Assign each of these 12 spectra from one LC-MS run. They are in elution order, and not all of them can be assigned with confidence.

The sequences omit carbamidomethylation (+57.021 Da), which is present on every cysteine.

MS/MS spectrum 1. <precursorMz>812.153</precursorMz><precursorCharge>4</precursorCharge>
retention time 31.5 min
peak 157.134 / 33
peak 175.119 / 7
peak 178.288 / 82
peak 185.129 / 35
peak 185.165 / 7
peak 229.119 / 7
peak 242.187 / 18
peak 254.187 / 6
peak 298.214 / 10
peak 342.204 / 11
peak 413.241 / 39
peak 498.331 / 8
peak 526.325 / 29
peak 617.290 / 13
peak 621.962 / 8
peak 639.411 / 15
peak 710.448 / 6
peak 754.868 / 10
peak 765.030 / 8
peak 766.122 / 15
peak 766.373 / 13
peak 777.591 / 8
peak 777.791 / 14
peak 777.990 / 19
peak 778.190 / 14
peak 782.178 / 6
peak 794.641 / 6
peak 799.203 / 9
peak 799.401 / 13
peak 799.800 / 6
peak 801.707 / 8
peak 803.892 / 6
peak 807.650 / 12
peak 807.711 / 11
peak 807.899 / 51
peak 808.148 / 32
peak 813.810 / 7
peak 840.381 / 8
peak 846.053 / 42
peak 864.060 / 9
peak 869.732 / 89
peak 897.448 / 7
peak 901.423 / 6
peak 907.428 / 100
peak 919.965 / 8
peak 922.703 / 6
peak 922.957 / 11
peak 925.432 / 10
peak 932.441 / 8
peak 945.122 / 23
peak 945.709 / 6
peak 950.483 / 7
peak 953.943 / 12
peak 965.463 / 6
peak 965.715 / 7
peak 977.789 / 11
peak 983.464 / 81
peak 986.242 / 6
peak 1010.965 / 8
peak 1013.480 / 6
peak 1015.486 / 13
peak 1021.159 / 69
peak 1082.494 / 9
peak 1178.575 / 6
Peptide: ALLDILADEKE[+14.0157]NGPEDTTQDDDMKQSIVK
Posterior probability: 65%
Also possible: ALLDILADE[+14.0157]KENGPEDTTQDDDMKQSIVK (15%); ALLDILAD[+14.0157]EKENGPEDTTQDDDMKQSIVK (5%)
Same sequence; the site is what is uncertain.
Organism: Escherichia coli
Matched peaks for the leading candidate:
  157.134 a2
  185.129 b2
  229.119 int LD
  298.214 b3
  342.204 int LLD
  413.241 b4
  498.331 a5
  526.325 b5
  617.290 y16+++
  639.411 b6
  710.448 b7
  754.868 y13++
  766.122 y27++++
  766.373 y27++++ isotope
  807.650 prec-H2O++++
  807.711 y21+++
  807.899 prec-NH3++++
  808.148 prec-NH3++++ isotope
  846.053 y22+++
  869.732 y23+++
  907.428 y24+++
  919.965 b17++
  925.432 y16++
  945.122 y25+++
  953.943 y17++
  983.464 y26+++
  1010.965 y18++
  1021.159 y27+++
  1082.494 y19++
  1178.575 y10

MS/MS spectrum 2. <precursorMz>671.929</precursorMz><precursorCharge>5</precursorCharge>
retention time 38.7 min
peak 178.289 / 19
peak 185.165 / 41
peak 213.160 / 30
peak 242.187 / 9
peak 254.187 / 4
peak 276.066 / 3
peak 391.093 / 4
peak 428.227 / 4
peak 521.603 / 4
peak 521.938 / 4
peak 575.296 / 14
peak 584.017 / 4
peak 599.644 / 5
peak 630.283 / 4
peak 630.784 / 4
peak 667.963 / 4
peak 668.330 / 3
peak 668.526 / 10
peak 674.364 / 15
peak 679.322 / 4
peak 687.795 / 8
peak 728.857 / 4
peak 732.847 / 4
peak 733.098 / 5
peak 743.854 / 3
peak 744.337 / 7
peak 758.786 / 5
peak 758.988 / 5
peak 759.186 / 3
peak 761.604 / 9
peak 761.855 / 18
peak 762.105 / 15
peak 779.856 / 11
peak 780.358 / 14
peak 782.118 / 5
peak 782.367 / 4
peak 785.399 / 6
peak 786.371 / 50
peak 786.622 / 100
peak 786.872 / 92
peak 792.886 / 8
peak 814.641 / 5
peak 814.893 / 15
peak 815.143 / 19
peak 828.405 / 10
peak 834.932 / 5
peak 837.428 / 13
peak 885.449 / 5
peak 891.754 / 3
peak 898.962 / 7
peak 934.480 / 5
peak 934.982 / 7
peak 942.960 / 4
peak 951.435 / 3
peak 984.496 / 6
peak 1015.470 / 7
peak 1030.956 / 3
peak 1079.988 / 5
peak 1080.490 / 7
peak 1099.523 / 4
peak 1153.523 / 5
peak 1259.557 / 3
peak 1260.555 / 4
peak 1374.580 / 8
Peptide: VLVDGAQAVMHHPVDVQALDCDFYVFSGHK via the M+1 peak
Posterior probability: 90%
Also possible: n/a
Matched intensity: 34%
Organism: Escherichia coli
Matched peaks:
  185.165 a2
  213.160 b2
  391.093 int DCD
  428.227 y4
  575.296 y5
  599.644 b17+++
  630.283 y10++
  630.784 y10++ isotope
  668.330 prec-NH3^5
  668.526 prec-NH3^5 isotope
  674.364 y6
  687.795 y11++
  744.337 y12++
  779.856 y13++
  780.358 y13++ isotope
  785.399 b15++
  834.932 b16++
  837.428 y7
  898.962 b17++
  934.480 b18++
  934.982 b18++ isotope
  984.496 y8
  1099.523 y9
  1259.557 y10
  1260.555 y10 isotope
  1374.580 y11

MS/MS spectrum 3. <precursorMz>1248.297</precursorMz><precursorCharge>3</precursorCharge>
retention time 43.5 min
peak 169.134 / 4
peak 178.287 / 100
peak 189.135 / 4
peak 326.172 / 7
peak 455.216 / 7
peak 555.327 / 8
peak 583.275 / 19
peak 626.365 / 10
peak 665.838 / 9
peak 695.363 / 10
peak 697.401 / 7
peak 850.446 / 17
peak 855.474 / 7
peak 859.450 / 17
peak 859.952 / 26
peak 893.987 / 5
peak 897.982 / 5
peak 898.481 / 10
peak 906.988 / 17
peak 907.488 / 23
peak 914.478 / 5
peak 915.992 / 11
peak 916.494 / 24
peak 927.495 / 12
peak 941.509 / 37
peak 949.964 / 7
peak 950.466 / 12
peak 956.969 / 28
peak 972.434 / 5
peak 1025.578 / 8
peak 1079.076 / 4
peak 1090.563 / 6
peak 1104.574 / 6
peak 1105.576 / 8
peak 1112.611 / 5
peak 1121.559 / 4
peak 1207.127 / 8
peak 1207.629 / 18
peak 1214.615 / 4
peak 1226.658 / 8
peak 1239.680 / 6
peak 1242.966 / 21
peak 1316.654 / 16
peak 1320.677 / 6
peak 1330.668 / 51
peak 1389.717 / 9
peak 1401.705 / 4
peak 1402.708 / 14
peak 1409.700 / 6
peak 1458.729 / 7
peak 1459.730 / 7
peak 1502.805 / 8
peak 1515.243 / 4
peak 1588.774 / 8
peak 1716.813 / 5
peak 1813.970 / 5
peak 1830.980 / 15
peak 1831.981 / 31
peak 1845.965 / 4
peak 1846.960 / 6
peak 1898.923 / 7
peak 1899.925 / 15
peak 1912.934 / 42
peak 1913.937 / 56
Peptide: KGGVNVAAGTGISNYINTIPVEEQPEYPGNLELE[+14.0157]R
Posterior probability: 35%
Also possible: KGGVNVAAGTGISNYINTIPVEEQPEYPGNLE[+14.0157]LER (35%); KGGVNVAAGTGISNYINTIPVEEQPEYPGNLELER[+14.0157] (20%)
Same sequence; the site is what is uncertain.
Organism: Escherichia coli
Matched peaks for the leading candidate:
  326.172 int PVE
  455.216 int PVEE
  555.327 b6
  583.275 int PVEEQ
  626.365 b7
  665.838 y11++
  695.363 b15++
  697.401 b8
  850.446 b18-H2O++
  855.474 b10
  859.450 b18++
  859.952 b18++ isotope
  906.988 b19-H2O++
  907.488 b19-H2O++ isotope
  915.992 b19++
  916.494 b19++ isotope
  941.509 y8
  956.969 y16++
  1025.578 b12
  1104.574 y9
  1105.576 y9 isotope
  1112.611 b13
  1207.127 b24++
  1207.629 b24++ isotope
  1226.658 b14
  1330.668 y11
  1389.717 b15
  1401.705 b27++
  1458.729 y12
  1459.730 y12 isotope
  1502.805 b16
  1515.243 y27-NH3++
  1716.813 y14
  1830.980 b19
  1831.981 b19 isotope
  1912.934 y16
  1913.937 y16 isotope

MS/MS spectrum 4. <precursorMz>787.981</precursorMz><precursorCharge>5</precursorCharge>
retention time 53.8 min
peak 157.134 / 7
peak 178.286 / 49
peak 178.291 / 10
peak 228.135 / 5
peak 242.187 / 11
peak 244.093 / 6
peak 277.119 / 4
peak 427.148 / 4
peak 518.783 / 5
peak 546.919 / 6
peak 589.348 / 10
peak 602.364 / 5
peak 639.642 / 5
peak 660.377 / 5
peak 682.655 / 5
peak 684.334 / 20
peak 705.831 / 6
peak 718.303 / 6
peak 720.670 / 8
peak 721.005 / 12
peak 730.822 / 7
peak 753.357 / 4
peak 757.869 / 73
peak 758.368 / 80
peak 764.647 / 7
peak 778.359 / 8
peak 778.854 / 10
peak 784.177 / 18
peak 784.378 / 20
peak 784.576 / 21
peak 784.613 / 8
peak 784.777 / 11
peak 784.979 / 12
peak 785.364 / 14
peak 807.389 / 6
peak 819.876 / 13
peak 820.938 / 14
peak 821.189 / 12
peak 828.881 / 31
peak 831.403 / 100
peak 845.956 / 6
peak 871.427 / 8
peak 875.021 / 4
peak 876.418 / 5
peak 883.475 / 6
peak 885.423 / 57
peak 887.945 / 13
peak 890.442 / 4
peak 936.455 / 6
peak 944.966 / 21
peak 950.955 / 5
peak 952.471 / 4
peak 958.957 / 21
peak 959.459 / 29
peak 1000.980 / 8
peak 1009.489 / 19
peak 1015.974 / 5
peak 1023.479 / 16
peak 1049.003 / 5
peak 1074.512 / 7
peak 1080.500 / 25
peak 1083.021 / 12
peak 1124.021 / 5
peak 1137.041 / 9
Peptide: MM[+15.9949]RPGEPPTREAAESLFENLFFSEDRYDLSAVGR via the M+2 peak
Posterior probability: 45%
Also possible: M[+15.9949]MRPGEPPTREAAESLFENLFFSEDRYDLSAVGR via the M+2 peak (30%); MMRP[+15.9949]GEPPTREAAESLFENLFFSEDRYDLSAVGR via the M+2 peak (15%)
Same sequence; the site is what is uncertain.
Organism: Escherichia coli
Matched peaks for the leading candidate:
  228.135 int NL
  244.093 int EN
  277.119 int FE
  518.783 y9++
  602.364 y6
  639.642 b17+++
  682.655 b18+++
  684.334 y12++
  718.303 b6
  720.670 b19+++
  721.005 b19+++ isotope
  757.869 y13++
  758.368 b20+++
  784.177 prec-NH3^5
  784.378 prec-NH3^5 isotope
  784.576 prec-NH3^5 2nd isotope
  784.777 prec-NH3^5 3rd isotope
  785.364 b14++
  807.389 b21+++
  819.876 b15-H2O++
  828.881 b15++
  831.403 y14++
  876.418 b16-H2O++
  885.423 b16++
  887.945 y15++
  936.455 y16-NH3++
  944.966 y16++
  958.957 b17++
  959.459 b17++ isotope
  1000.980 y17-NH3++
  1009.489 y17++
  1023.479 b18++
  1074.512 y18-NH3++
  1080.500 b19++
  1083.021 y18++
  1137.041 b20++

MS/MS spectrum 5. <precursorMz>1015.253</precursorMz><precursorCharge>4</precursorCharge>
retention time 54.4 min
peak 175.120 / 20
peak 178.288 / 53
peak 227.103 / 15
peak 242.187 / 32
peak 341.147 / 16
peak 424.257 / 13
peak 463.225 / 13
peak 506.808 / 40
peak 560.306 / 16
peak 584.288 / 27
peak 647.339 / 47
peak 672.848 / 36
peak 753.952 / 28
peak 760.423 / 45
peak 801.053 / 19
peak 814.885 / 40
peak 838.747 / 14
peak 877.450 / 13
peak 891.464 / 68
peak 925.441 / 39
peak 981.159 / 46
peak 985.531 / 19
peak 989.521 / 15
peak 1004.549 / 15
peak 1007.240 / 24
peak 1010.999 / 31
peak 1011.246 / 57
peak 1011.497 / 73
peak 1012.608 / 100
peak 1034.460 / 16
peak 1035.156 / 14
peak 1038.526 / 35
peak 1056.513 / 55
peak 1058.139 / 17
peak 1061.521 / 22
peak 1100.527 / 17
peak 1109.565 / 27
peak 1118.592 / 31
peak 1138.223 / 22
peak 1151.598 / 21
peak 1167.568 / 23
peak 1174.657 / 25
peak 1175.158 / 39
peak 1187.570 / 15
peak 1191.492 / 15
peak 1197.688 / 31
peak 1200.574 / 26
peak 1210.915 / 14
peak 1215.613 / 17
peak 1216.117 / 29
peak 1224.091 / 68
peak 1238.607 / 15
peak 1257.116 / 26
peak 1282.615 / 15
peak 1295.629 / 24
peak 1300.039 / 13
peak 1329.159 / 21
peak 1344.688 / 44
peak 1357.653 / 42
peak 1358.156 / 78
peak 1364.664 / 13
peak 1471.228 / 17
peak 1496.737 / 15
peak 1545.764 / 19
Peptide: RPPSSDVDAIEAENFESGGALKEISNPENLMLSE[+14.0157]ELR
Posterior probability: 20%
Also possible: RPPSSDVDAIEAENFESGGALKEISNPENLMLSEE[+14.0157]LR (20%)
Same sequence; the site is what is uncertain.
Matched peaks for the leading candidate:
  175.120 y1
  341.147 int NPE
  463.225 b9++
  560.306 y4
  584.288 b11++
  647.339 y5
  672.848 y11++
  760.423 y6
  814.885 b15++
  891.464 y7
  925.441 b9
  1004.549 y8
  1010.999 prec-NH3++++
  1011.246 prec-NH3++++ isotope
  1011.497 prec-NH3++++ 2nd isotope
  1038.526 b10
  1056.513 b30+++
  1118.592 y9
  1167.568 b11
  1200.574 b23++
  1215.613 y22++
  1216.117 y22++ isotope
  1238.607 b12
  1257.116 b24++
  1344.688 y11
  1357.653 b26++
  1358.156 b26++ isotope
  1545.764 y13

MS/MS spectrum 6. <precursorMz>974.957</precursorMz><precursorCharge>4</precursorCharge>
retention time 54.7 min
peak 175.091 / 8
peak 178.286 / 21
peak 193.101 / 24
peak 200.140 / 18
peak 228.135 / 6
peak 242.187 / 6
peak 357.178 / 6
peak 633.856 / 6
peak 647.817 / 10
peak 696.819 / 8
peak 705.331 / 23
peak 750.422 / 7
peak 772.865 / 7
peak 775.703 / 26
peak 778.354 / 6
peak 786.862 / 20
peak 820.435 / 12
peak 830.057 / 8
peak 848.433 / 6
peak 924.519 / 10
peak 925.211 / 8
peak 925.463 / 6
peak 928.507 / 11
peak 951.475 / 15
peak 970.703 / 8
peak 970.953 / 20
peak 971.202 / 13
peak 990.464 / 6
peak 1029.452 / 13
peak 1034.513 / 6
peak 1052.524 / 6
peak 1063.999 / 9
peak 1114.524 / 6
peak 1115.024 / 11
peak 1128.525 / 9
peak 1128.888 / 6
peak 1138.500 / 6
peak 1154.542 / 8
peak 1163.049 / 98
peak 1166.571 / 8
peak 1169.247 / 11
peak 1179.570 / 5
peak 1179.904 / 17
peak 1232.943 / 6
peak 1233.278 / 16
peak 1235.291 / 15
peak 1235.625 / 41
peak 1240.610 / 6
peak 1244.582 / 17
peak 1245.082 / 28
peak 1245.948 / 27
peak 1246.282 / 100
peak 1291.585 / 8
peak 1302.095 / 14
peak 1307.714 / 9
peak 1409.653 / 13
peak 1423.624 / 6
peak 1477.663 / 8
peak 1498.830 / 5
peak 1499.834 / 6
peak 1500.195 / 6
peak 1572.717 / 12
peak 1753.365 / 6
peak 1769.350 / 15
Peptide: INELAHAAMTNQDYPTFNFLQWYVSEQHE[+14.0157]EEK
Posterior probability: 20%
Also possible: INELAHAAMTNQDYPTFNFLQWYVSE[+14.0157]QHEEEK (20%); INELAHAAMTNQDYPTFNFLQWYVSEQHEE[+14.0157]EK (20%); INELAHAAMTNQDYPTFNFLQWYVSEQHEEE[+14.0157]K (20%)
Same sequence; the site is what is uncertain.
Organism: Escherichia coli
Matched peaks for the leading candidate:
  200.140 a2
  228.135 b2
  357.178 b3
  647.817 b12++
  696.819 b13-NH3++
  705.331 b13++
  775.703 y18+++
  778.354 b14-NH3++
  786.862 b14++
  820.435 b8
  830.057 y19+++
  951.475 b9
  970.703 prec-NH3++++
  970.953 prec-NH3++++ isotope
  971.202 prec-NH3++++ 2nd isotope
  990.464 y15++
  1029.452 y8
  1034.513 b10-H2O
  1052.524 b10
  1063.999 y16++
  1114.524 y17++
  1115.024 y17++ isotope
  1128.525 y9
  1154.542 y18-NH3++
  1163.049 y18++
  1166.571 b11
  1244.582 y19++
  1245.082 y19++ isotope
  1291.585 y10
  1302.095 y20++
  1409.653 b13
  1477.663 y11
  1572.717 b14

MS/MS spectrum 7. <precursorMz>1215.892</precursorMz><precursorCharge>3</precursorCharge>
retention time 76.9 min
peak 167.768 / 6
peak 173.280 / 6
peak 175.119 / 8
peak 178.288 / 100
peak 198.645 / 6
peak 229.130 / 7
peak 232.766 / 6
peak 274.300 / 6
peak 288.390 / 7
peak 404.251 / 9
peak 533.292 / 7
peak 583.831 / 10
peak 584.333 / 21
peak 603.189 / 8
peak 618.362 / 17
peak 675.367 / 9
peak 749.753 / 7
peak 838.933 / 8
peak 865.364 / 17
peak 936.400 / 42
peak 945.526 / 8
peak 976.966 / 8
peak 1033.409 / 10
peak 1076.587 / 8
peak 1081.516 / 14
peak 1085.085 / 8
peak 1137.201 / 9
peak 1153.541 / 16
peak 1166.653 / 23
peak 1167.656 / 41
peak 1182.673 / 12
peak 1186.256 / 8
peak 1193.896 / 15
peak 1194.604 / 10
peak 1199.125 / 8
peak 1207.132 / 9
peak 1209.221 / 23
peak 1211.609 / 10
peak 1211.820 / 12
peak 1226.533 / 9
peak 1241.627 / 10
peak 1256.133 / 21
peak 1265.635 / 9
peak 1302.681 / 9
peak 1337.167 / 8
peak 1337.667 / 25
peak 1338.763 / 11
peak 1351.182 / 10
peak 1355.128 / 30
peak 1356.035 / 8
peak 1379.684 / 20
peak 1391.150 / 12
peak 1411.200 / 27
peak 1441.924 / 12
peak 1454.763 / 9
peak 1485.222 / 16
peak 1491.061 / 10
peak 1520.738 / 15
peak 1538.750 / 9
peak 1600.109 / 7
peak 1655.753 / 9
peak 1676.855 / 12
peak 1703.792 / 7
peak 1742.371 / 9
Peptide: AMLEAMM[+15.9949]AAPVGDDVYGDDPTVNALQDYAAELSGK via the M+1 peak
Posterior probability: 35%
Also possible: AMLEAM[+15.9949]MAAPVGDDVYGDDPTVNALQDYAAELSGK via the M+1 peak (35%); AM[+15.9949]LEAMMAAPVGDDVYGDDPTVNALQDYAAELSGK via the M+1 peak (15%)
Same sequence; the site is what is uncertain.
Organism: Escherichia coli
Matched peaks for the leading candidate:
  404.251 y4
  533.292 y5
  675.367 y7
  838.933 y16++
  865.364 b8
  936.400 b9
  1081.516 y10
  1194.604 y11
  1265.635 y12
  1355.128 y26++
  1379.684 y13
  1676.855 y16

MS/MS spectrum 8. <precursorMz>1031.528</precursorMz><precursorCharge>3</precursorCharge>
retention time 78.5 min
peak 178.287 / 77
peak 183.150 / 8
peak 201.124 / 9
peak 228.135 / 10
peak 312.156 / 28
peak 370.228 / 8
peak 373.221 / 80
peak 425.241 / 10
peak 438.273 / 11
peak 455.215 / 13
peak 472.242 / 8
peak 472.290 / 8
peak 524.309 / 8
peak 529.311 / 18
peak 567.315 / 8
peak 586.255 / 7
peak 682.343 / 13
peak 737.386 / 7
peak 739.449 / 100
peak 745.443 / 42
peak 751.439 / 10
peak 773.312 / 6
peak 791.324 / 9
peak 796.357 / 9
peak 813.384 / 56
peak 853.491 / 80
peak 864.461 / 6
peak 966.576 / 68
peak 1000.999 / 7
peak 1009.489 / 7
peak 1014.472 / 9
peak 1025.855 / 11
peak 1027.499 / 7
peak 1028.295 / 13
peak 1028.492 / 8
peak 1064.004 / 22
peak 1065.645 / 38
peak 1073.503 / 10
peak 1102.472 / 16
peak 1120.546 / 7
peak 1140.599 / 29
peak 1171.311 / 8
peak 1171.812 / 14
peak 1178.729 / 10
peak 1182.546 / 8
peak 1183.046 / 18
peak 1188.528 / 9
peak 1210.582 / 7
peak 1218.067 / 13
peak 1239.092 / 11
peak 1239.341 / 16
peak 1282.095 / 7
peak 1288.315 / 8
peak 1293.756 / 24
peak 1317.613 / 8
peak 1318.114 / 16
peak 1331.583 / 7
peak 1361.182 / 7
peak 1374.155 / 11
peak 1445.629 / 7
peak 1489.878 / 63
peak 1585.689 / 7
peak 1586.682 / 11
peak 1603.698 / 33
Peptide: INPIEDMPYDE[+14.0157]NGTPVDIVLNPLGVPSR[+14.0157]
Posterior probability: 85%
Also possible: n/a
Matched intensity: 68%
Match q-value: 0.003
Organism: Escherichia coli
Matched peaks:
  228.135 b2
  312.156 int PVD
  370.228 y7++
  373.221 y3
  425.241 int PVDI
  438.273 b4
  455.215 int PIED
  472.290 y4
  524.309 int PVDIV
  529.311 y5
  567.315 b5
  586.255 int PIEDM
  682.343 b6
  739.449 y7
  745.443 y14++
  796.357 b7-NH3
  813.384 b7
  853.491 y8
  966.576 y9
  1025.855 prec-NH3+++
  1065.645 y10
  1073.503 b9
  1140.599 y21++
  1178.729 y11
  1188.528 b10
  1293.756 y12
  1331.583 b11
  1445.629 b12
  1489.878 y14
  1585.689 b14-H2O
  1586.682 b14-NH3
  1603.698 b14

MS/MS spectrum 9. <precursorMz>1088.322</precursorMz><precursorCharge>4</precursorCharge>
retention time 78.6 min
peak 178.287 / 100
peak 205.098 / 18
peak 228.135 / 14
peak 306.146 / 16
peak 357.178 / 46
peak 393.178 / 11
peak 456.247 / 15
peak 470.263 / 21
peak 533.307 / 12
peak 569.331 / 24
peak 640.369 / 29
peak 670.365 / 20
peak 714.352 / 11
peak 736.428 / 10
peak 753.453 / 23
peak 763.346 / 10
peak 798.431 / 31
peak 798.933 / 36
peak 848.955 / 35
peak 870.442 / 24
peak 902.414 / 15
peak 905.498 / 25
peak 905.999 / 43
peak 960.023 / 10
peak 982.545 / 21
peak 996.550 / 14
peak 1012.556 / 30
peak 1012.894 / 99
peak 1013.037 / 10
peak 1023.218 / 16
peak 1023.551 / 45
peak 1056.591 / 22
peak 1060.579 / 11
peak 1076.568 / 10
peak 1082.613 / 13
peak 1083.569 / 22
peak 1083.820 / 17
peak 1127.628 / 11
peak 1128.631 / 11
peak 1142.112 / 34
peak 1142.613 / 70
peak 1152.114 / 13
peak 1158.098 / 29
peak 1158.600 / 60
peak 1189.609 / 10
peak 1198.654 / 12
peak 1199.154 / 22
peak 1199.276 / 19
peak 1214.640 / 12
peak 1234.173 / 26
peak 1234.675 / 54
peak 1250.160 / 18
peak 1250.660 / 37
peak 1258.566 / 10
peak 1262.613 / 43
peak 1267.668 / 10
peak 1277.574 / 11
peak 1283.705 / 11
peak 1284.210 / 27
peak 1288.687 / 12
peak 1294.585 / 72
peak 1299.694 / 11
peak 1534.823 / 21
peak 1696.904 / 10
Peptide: unidentified

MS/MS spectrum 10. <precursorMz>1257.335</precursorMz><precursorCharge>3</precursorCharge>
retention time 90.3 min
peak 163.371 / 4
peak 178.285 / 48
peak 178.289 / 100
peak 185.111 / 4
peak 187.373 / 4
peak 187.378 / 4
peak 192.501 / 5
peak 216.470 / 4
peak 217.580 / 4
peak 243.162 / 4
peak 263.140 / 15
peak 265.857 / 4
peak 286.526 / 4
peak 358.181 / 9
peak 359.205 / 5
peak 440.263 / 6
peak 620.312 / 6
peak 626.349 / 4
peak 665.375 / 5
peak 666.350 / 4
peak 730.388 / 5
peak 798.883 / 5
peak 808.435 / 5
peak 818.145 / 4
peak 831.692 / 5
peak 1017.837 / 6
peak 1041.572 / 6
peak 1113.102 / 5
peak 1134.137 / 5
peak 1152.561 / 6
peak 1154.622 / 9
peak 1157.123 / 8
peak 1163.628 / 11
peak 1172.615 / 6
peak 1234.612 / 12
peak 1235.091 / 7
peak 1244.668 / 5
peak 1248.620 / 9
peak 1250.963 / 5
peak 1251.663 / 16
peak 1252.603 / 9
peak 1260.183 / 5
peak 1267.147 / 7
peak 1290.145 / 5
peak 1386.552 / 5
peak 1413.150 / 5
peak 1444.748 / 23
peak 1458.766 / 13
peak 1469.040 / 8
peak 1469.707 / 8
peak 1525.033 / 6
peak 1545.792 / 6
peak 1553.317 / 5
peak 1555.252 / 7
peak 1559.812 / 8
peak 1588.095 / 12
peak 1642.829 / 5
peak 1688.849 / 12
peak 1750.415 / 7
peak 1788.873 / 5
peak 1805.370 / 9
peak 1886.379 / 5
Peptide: LVHDFIYQGVLSVLQQQLETPLPLDDE[+14.0157]PQPAPR
Posterior probability: 20%
Also possible: LVHDFIYQGVLSVLQQQLE[+14.0157]TPLPLDDEPQPAPR (20%)
Same sequence; the site is what is uncertain.
Matched peaks for the leading candidate:
  440.263 y4
  665.375 y6
  808.435 y7
  1041.572 b18++
  1172.615 b10
  1248.620 y11
  1251.663 prec-NH3+++
  1458.766 y13
  1553.317 b27++
  1559.812 y14
  1688.849 y15

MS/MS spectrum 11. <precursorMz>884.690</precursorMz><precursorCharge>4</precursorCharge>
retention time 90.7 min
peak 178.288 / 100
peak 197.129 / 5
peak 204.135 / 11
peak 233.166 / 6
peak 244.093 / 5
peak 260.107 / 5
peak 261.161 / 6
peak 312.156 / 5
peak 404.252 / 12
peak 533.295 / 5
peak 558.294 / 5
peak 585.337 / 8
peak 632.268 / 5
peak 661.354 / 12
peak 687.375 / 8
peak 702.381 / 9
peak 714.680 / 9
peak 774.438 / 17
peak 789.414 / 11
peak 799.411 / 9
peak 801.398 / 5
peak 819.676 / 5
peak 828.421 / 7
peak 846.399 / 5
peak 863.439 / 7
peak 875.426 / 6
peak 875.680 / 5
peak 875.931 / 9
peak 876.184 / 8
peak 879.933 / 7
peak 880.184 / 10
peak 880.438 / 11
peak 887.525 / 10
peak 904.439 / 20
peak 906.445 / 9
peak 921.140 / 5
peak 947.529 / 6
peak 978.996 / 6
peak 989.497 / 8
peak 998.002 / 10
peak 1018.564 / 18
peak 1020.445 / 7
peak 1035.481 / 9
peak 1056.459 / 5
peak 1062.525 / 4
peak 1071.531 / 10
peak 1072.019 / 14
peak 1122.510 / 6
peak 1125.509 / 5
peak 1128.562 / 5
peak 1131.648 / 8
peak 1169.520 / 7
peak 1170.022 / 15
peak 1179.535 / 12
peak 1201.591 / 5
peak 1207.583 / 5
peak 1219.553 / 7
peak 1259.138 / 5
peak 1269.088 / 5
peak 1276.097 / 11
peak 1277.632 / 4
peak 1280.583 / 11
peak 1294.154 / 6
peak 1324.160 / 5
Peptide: QTSFNAVAELINAGHQEIAFLTGSMDSPTSIER via the M+1 peak
Posterior probability: 85%
Also possible: n/a
Matched intensity: 26%
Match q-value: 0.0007
Organism: Escherichia coli
Matched peaks:
  632.268 b6-NH3
  702.381 y6
  789.414 y7
  801.398 b8-H2O
  879.933 prec-H2O++++
  880.184 prec-NH3++++
  880.438 prec-NH3++++ isotope
  904.439 y8
  989.497 b19-NH3++
  998.002 b19++
  1035.481 y9
  1062.525 b20-H2O++
  1071.531 b20++
  1122.510 y10
  1179.535 y11
  1280.583 y12
  1294.154 y24++

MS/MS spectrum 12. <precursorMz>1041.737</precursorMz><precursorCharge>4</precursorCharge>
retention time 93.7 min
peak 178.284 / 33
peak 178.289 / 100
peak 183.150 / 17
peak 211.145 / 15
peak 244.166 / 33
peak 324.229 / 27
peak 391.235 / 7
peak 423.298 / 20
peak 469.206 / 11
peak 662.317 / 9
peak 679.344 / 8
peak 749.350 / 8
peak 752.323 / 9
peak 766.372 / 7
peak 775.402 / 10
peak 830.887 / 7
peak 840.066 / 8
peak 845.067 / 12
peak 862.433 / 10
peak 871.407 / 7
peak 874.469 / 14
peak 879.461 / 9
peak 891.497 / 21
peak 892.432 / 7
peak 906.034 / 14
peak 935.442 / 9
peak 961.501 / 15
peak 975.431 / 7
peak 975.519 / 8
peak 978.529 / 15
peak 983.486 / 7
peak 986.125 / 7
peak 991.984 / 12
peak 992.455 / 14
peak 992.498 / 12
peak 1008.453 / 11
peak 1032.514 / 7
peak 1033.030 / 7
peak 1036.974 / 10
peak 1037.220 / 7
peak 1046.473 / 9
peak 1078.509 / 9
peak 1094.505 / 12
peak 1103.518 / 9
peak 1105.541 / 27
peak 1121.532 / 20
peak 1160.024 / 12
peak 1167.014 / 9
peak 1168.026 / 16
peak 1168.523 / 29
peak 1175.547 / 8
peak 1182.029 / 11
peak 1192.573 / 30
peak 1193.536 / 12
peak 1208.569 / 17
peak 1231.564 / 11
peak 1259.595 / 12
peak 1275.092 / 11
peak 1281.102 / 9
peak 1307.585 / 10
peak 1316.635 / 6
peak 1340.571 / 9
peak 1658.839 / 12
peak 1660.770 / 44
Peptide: TYLNGDHVTHQDFMLYDALDVVLYM[+15.9949]DPMCLDAFPK
Posterior probability: 40%
Also possible: n/a
Matched peaks:
  244.166 y2
  391.235 y3
  752.323 y12++
  1037.220 prec-H2O++++
  1078.509 y9
  1167.014 b20-NH3++
  1193.536 y10
  1307.585 b33+++
  1340.571 y11

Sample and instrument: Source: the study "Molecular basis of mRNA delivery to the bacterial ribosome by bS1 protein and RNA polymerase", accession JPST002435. The sample comes from Escherichia coli. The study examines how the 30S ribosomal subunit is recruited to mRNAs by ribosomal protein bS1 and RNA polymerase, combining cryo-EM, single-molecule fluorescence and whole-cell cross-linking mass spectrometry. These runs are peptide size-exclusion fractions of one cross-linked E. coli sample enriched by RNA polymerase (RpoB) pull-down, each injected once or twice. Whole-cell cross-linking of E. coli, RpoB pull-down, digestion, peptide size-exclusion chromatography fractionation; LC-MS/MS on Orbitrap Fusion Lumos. Recorded for this sample: fraction: peptide SEC fraction 5. Peptides were generated by digestion with trypsin. Instrument: Orbitrap Fusion Lumos; fragmentation: HCD.